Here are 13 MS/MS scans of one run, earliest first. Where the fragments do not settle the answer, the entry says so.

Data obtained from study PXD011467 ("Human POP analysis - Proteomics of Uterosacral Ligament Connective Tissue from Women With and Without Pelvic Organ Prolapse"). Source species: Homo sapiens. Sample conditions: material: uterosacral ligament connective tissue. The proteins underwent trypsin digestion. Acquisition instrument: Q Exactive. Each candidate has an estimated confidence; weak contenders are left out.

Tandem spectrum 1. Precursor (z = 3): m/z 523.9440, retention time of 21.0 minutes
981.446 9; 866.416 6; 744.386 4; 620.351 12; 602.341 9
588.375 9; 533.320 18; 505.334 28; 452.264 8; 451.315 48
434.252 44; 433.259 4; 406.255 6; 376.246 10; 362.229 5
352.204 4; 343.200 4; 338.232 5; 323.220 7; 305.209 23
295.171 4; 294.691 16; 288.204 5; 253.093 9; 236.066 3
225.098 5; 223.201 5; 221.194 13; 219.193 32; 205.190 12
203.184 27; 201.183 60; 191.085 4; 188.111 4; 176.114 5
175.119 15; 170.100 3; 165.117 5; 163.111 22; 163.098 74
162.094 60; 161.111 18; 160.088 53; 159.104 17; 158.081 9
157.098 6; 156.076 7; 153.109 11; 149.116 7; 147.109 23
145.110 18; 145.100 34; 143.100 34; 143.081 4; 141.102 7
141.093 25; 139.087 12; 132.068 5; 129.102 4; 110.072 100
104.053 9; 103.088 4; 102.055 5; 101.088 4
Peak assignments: 110.072 [immonium H]; 451.315 [y1]; 434.252 [b1]; 305.209 [whole tag]; 533.320 [b2]; 294.691 [y2^2]; 620.351 [b3]; 588.375 [y2]; 104.053 [immonium M]; 981.446 [b6]; 602.341 [b3-H2O]; 866.416 [b5]; 406.255 [a1]; 102.055 [immonium E]; 343.200 [y3-H2O^2]; 352.204 [y3^2]
Proposed sequence: (+304.21)-EVSMDDHK(+304.21) as its M+1 isotope 99%
Bonds covered: 6 of 7 | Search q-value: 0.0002

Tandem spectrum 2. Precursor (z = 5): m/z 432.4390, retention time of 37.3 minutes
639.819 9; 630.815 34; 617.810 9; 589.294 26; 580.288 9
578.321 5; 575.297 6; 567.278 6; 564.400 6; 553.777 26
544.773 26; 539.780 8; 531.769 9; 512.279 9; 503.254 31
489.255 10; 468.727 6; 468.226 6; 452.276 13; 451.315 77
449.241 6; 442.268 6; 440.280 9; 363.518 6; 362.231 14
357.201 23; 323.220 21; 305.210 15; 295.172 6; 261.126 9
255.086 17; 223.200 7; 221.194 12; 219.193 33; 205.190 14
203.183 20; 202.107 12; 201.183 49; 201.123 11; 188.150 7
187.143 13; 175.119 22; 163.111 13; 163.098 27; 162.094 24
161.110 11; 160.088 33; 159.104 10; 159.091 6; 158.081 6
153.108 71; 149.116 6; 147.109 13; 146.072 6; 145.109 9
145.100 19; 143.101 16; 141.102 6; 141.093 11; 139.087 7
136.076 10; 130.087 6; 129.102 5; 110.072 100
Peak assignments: 110.072 [immonium H]; 451.315 [y1]; 630.815 [b8-H2O^2]; 503.254 [b5^2]; 544.773 [b6-H2O^2]; 553.777 [b6^2]; 589.294 [b7^2]; 357.201 [b3^2]; 305.210 [whole tag]; 136.076 [immonium Y]; 639.819 [b8^2]; 580.288 [b7-H2O^2]; 564.400 [y2]; 442.268 [b1]
Proposed sequence: (+304.21)-HRDYETATLSDIK(+304.21) as its M+1 isotope 99%
Bonds covered: 8 of 12 | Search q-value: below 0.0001

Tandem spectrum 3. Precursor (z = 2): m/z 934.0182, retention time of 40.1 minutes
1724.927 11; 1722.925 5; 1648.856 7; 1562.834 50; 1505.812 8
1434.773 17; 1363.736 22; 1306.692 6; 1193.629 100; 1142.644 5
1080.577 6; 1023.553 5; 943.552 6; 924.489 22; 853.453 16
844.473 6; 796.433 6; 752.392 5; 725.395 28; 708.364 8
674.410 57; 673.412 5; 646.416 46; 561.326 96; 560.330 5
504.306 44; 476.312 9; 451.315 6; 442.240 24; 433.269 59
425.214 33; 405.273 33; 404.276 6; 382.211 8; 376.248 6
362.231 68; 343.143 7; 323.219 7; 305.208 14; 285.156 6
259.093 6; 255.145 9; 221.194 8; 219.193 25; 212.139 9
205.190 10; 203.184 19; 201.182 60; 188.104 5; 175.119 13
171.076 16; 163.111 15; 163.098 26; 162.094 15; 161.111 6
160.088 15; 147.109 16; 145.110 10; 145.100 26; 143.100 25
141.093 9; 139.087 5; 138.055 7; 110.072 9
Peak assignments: 1193.629 [y13]; 561.326 [b4]; 362.231 [b1]; 433.269 [b2]; 674.410 [b5]; 646.416 [a5]; 504.306 [b3]; 425.214 [y4-NH3]; 405.273 [a2]; 725.395 [y7]; 442.240 [y4]; 924.489 [y10]; 1363.736 [y15]; 1434.773 [y16]; 853.453 [y9]; 171.076 [internal P(+15.99)G]; 175.119 [y1]; 255.145 [y2-NH3]; 476.312 [a3]; 1505.812 [y17]; 708.364 [y7-NH3]; 1306.692 [y14]; 1080.577 [y12]; 844.473 [b7]; 943.552 [b8]; 796.433 [y8]; 285.156 [internal GVAG]; 1142.644 [b11]; 1023.553 [y11]
Proposed sequence: (+304.21)-GAAGLP(+15.99)GVAGAP(+15.99)GLP(+15.99)GPR 75%

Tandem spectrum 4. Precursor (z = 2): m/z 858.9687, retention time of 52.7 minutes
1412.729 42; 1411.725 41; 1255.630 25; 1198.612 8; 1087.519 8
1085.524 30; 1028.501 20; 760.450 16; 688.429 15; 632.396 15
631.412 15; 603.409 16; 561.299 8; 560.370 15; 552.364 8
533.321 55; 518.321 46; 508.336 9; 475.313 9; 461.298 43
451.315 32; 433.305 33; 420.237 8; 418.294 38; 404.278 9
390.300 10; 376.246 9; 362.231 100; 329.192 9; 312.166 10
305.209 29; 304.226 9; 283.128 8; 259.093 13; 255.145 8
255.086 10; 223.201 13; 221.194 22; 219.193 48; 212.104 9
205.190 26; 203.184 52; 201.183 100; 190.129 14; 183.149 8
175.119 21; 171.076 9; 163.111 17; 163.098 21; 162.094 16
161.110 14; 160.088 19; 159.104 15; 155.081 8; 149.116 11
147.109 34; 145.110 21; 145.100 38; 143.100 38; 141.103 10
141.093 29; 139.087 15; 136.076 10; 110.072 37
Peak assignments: 362.231 [b1]; 518.321 [b3]; 461.298 [b2]; 433.305 [a2]; 1085.524 [y11]; 1255.630 [y13]; 175.119 [y1]; 1028.501 [y10]; 603.409 [a4]; 688.429 [b5]; 631.412 [b4]; 312.166 [y3-NH3]; 329.192 [y3]; 255.145 [y2-NH3]; 1198.612 [y12]
Proposed sequence: (+304.21)-GVGLGP(+15.99)GPMGLMGPR as its M+1 isotope 70% or (+304.21)-GVGLGPGPM(+15.99)GLMGPR as its M+1 isotope 15% or (+304.21)-GVGLGPGPMGLM(+15.99)GPR as its M+1 isotope 10%

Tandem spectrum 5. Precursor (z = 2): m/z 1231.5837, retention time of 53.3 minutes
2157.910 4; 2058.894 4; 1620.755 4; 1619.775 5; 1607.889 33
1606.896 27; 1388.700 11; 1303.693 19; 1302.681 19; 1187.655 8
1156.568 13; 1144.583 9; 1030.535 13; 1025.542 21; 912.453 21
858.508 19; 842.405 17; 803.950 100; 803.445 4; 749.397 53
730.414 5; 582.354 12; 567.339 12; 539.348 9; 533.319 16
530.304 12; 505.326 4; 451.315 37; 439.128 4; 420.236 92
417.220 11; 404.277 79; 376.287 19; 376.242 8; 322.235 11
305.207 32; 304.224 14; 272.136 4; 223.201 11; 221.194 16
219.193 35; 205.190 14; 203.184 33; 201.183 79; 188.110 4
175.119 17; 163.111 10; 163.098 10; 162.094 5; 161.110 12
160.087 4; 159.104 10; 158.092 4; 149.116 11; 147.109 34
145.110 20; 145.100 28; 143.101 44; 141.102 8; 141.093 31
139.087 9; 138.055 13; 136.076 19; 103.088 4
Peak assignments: 404.277 [b1]; 136.076 [immonium Y]; 376.287 [a1]; 842.405 [b4]; 175.119 [y1]; 1030.535 [y9]; 530.304 [y4]; 567.339 [b2]; 417.220 [y3]; 1144.583 [y10]; 539.348 [a2]; 1619.775 [y14]; 730.414 [y6]; 272.136 [y2-NH3]; 158.092 [y1-NH3]
Proposed sequence: (+304.21)-VYC(+57.02)DMNTENGGWTVIQNR as its M+1 isotope 98%
Bonds covered: 9 of 17 | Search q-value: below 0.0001

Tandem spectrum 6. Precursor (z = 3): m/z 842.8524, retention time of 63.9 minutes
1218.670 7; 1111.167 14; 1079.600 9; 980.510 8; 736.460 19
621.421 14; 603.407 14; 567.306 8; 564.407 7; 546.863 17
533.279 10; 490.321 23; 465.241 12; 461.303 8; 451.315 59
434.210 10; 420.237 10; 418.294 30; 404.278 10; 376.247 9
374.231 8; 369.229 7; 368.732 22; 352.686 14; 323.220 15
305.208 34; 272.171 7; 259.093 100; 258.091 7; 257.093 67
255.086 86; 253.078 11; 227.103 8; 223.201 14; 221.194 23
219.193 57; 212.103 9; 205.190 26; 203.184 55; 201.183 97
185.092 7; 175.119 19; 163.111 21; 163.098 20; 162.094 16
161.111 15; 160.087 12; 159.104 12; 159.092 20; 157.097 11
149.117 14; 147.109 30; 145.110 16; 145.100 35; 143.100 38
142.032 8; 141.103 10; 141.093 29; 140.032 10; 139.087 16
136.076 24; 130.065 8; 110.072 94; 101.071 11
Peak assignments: 451.315 [y1]; 305.208 [whole tag]; 418.294 [b1]; 490.321 [b3^2]; 368.732 [y3^2]; 736.460 [y3]; 546.863 [b4^2]; 603.407 [b5^2]; 101.071 [immonium Q]; 1079.600 [y6]
Proposed sequence: (+304.21)-LK(+304.21)EILLQVEDERK(+304.21) as its M+1 isotope 80%

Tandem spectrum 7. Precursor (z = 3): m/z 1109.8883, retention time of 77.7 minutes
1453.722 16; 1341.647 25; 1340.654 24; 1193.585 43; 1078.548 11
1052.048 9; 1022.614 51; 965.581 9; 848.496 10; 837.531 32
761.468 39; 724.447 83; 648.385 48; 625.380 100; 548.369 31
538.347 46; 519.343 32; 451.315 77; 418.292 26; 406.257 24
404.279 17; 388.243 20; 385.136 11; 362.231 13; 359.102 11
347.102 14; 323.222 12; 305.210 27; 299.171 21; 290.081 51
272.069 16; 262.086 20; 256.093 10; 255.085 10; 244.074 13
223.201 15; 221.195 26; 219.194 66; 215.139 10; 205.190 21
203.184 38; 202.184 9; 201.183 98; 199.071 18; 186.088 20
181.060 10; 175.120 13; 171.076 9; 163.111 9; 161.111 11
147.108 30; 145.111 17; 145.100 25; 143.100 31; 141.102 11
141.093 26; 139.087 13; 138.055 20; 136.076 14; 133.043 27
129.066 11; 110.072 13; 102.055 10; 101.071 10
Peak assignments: 625.380 [y3]; 724.447 [y4]; 451.315 [y1]; 1022.614 [y7]; 648.385 [b3]; 538.347 [y2]; 1193.585 [b8]; 761.468 [b4]; 837.531 [y5]; 519.343 [b2]; 133.043 [immonium C(cam)]; 305.210 [whole tag]; 1341.647 [b9 13C]; 406.257 [b1]; 1340.654 [b9]; 299.171 [internal LGQ]; 1453.722 [b10]; 347.102 [internal GEC(+57.02)]; 1078.548 [b7]; 102.055 [immonium E]; 101.071 [immonium Q]; 848.496 [b5]; 965.581 [y6]
Proposed sequence: (+304.21)-TIELSDDDFLGEC(+57.02)EC(+57.02)TLGQIVSSK(+304.21) as its M+3 isotope 99%
Bonds covered: 16 of 23 | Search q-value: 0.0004

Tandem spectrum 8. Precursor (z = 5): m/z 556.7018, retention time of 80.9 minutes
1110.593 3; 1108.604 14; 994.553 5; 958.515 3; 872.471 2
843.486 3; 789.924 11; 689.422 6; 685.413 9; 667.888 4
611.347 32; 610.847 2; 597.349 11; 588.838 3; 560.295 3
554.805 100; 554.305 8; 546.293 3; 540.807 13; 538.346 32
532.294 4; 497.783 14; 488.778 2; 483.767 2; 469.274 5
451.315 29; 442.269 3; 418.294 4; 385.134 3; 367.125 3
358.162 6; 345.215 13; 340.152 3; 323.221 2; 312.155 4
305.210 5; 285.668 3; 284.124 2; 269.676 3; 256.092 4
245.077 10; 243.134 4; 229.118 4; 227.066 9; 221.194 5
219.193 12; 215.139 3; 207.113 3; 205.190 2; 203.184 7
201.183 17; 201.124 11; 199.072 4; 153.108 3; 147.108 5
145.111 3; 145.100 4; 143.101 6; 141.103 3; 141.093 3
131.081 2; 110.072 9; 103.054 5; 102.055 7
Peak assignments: 554.805 [b7^2]; 538.346 [y2]; 611.347 [b8^2]; 451.315 [y1]; 497.783 [b6^2]; 1108.604 [b7]; 345.215 [b3^2]; 789.924 [b11^2]; 201.124 [internal LD-CO]; 245.077 [internal ED]; 227.066 [internal ED-H2O]; 685.413 [y3]; 102.055 [immonium E]; 689.422 [b3]; 358.162 [internal IED]; 469.274 [b5^2]; 994.553 [b6]; 305.210 [whole tag]; 667.888 [b9^2]; 243.134 [internal IE]; 229.118 [internal LD]; 215.139 [internal IE-CO]; 843.486 [y5]; 340.152 [internal IED-H2O]; 269.676 [y2^2]; 958.515 [y6]; 546.293 [b7-NH3^2]; 488.778 [b6-H2O^2]
Proposed sequence: (+304.21)-RLDFTGNLIEDIEDGTFSK(+304.21) as its M+1 isotope 99%
Bonds covered: 12 of 18 | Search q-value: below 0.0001

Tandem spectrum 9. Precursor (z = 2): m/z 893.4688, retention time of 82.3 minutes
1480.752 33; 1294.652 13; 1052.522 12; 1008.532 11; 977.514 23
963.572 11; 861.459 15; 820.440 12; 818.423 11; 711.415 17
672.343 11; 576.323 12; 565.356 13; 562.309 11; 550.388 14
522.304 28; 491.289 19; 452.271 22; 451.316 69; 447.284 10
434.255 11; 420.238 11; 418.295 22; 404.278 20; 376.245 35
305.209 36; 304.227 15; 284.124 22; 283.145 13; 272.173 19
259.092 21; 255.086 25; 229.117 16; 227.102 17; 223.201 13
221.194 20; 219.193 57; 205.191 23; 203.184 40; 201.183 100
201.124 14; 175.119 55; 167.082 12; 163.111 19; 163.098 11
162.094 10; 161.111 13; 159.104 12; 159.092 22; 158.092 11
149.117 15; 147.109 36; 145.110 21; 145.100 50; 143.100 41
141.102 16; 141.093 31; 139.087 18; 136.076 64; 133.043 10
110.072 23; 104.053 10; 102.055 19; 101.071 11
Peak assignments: 175.119 [y1]; 159.092 [immonium W]; 491.289 [b1]; 102.055 [immonium E]; 1294.652 [y10]; 1052.522 [y8]; 158.092 [y1-NH3]; 101.071 [immonium Q]; 133.043 [immonium C(cam)]
Proposed sequence: (+304.21)-WIEFC(+57.02)QLLSER as its M+1 isotope 50%

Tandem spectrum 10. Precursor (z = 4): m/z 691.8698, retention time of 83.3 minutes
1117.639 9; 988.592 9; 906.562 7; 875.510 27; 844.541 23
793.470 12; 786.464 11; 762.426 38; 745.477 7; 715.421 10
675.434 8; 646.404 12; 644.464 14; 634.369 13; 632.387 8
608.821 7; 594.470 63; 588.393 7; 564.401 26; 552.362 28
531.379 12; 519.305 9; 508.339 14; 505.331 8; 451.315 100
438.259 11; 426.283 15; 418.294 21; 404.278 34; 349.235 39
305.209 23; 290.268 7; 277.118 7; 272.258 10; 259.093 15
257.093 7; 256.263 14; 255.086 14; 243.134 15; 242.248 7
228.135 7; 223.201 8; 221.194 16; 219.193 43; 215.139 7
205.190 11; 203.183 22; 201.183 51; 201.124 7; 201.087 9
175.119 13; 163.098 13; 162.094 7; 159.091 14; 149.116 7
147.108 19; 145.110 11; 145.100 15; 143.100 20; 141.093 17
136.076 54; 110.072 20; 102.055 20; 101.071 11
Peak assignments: 451.315 [y1]; 136.076 [immonium Y]; 762.426 [b4]; 404.278 [b1]; 552.362 [y2]; 875.510 [b5]; 305.209 [whole tag]; 102.055 [immonium E]; 634.369 [b3]; 101.071 [immonium Q]; 786.464 [y4]; 715.421 [y3]; 988.592 [b6]; 1117.639 [b7]; 505.331 [b2]
Proposed sequence: (+304.21)-VTEQLIEAINNGDFEAYTK(+304.21) as its M+1 isotope 60% or (+304.21)-VTEQLIEAINN(+0.98)GDFEAYTK(+304.21) 30% or (+304.21)-VTEQLIEAIN(+0.98)NGDFEAYTK(+304.21) 5%

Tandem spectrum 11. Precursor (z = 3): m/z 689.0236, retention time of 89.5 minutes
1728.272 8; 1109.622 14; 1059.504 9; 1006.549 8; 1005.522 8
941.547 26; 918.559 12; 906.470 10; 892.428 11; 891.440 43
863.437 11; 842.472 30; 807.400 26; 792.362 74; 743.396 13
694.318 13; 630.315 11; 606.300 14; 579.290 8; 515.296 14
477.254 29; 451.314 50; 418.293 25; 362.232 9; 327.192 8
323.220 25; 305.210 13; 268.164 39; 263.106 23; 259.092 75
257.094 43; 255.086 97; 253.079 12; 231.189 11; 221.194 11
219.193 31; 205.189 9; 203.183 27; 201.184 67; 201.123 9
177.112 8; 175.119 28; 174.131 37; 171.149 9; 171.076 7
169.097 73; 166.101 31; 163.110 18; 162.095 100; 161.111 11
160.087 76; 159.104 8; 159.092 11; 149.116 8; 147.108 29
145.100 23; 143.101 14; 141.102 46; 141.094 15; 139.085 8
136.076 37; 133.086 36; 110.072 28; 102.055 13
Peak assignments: 792.362 [b5]; 891.440 [b6]; 842.472 [y8-CH4SO]; 477.254 [b2]; 175.119 [y1]; 807.400 [y7]; 606.300 [b3]; 1109.622 [y11-CH4SO]; 102.055 [immonium E]; 694.318 [y6]; 305.210 [whole tag]; 863.437 [a6]; 630.315 [y6-CH4SO]; 906.470 [y8]; 362.232 [b1]; 1005.522 [y9]; 579.290 [y5]
Proposed sequence: (+304.21)-GDEEGVPAVVIDM(+15.99)SGLR as its M+1 isotope 99%
Bonds covered: 11 of 16 | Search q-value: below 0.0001

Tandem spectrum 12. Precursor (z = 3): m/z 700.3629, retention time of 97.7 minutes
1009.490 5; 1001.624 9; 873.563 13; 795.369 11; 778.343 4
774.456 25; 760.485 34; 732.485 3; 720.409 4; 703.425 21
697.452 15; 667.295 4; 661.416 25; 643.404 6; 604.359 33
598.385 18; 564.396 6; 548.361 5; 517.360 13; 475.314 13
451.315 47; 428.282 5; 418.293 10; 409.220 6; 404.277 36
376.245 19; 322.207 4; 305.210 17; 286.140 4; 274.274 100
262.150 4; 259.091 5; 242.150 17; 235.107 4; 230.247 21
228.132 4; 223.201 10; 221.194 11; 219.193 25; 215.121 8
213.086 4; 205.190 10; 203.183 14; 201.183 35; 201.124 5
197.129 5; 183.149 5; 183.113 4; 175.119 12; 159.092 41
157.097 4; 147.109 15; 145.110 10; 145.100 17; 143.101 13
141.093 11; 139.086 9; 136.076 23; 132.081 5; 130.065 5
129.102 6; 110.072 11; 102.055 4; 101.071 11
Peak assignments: 159.092 [immonium W]; 604.359 [b3]; 774.456 [b5]; 703.425 [b4]; 376.245 [b1]; 305.210 [whole tag]; 475.314 [b2]; 175.119 [y1]; 795.369 [y6]; 101.071 [immonium Q]; 409.220 [y3]; 1009.490 [y8]; 262.150 [y2]; 102.055 [immonium E]; 778.343 [y6-NH3]; 667.295 [y5]
Proposed sequence: (+304.21)-AVEVAWETLQEEFSR as its M+1 isotope 99%
Bonds covered: 11 of 14 | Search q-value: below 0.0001

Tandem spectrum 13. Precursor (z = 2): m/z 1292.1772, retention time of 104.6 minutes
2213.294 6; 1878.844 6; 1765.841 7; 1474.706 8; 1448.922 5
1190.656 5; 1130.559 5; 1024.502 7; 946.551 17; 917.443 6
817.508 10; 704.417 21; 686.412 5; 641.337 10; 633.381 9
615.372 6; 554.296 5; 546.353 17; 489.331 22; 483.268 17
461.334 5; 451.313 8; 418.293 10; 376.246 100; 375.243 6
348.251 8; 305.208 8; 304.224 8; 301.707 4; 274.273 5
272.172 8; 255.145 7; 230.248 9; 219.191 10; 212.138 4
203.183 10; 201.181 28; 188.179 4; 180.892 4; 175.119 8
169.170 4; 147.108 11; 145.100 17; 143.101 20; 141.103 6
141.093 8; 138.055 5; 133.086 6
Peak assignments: 376.246 [b1]; 489.331 [b2]; 704.417 [b5]; 483.268 [y4]; 946.551 [b7]; 546.353 [b3]; 817.508 [b6]; 641.337 [y6]; 633.381 [b4]; 175.119 [y1]; 348.251 [a1]; 272.172 [y2]; 255.145 [y2-NH3]; 1765.841 [y15]; 615.372 [b4-H2O]; 917.443 [y8]; 1130.559 [y10]; 686.412 [b5-H2O]; 554.296 [y5]; 461.334 [a2]
Proposed sequence: (+304.21)-ALGSAIEYTIENVFESAPNPR as its M+1 isotope 99%
Bonds covered: 14 of 20 | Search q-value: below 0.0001